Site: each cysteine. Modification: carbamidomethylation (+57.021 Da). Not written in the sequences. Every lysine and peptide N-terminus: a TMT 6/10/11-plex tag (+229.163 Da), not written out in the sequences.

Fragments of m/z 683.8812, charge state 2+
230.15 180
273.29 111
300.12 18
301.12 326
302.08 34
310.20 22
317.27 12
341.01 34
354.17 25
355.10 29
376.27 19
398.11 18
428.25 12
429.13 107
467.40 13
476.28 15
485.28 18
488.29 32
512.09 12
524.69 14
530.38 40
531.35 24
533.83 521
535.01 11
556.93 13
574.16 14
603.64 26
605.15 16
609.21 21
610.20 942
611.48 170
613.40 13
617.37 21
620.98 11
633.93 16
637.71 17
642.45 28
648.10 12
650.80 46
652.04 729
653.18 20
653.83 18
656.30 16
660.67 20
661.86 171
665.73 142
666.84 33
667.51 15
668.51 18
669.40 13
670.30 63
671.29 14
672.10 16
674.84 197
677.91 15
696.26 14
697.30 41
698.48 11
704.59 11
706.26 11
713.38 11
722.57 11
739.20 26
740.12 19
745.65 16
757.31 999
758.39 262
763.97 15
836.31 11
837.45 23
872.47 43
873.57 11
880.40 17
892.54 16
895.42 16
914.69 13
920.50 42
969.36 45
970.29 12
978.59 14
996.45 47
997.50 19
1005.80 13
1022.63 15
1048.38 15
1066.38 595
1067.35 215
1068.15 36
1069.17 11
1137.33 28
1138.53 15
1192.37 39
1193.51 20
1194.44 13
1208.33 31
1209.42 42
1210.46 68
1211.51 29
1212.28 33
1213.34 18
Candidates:
- APPDSPTTPVR, 99%
Formula: C57[13C]4H100N15[15N]O19
Monoisotopic mass: 1365.7455 Da
Explained intensity: 60%
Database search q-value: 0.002
Measured neutral mass: 1365.748 Da
Order taken from the database: P6-T8, P9-R11
Fragment ions: 670.30 = y6, 757.31 = y7 +S, 872.47 = y8 +D, 969.36 = y9 +P, 1066.38 = y10 +P, 533.83 = y10(2+), 301.12 = b1 +A, 610.20 = b4 +PPD, 697.30 = b5 +S, 996.45 = b8 +PTT, 354.17 = y3-NH3, 273.29 = a1, 674.84 = precursor-H2O(2+), 671.29 = y6 isotope, 698.48 = b5 isotope, 758.39 = y7 isotope, 873.57 = y8 isotope, 970.29 = y9 isotope, 997.50 = b8 isotope, 1067.35 = y10 isotope

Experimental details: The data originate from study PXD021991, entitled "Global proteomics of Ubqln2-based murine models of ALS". Species in the dataset: Homo sapiens and Mus musculus. Sample conditions: material: hippocampus; tmt channels: Ubqln2 knockout and wild type littermates mixed; method: TMT10-plex SPS-MS3, Orbitrap Fusion; fraction: 8. The peptides come from proteins digested with trypsin. The fragments were produced by CID. Fragment tolerance: 0.5 m/z.